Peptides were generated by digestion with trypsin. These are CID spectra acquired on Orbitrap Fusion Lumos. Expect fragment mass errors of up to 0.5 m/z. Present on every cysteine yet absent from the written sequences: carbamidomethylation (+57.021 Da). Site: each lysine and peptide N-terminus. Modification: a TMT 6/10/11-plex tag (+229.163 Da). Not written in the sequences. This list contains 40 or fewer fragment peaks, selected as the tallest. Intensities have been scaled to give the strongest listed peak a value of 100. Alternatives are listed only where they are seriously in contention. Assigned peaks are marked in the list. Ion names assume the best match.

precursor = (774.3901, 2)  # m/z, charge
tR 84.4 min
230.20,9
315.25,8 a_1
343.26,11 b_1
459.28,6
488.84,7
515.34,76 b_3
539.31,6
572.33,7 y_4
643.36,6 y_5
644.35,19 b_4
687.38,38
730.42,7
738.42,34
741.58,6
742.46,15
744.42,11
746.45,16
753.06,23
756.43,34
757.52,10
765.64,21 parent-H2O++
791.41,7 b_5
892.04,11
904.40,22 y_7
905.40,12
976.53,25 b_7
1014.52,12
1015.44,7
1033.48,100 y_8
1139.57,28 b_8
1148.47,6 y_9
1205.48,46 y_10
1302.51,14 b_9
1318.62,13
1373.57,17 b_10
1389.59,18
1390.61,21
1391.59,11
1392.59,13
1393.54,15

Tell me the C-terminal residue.
Arginine, i.e. R.

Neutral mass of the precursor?
By the relation M = (m/z − 1.00728) × 2, M is 1546.766 Da.

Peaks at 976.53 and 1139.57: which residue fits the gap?
The separation is 163.04, consistent with tyrosine (Y) at residue mass 163.06.

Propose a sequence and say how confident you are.
IGDEFNAYYAR
Match probability: 99%

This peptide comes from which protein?
Bcl-2-like protein 11 (BCL2L11, O43521), residues 155 to 165.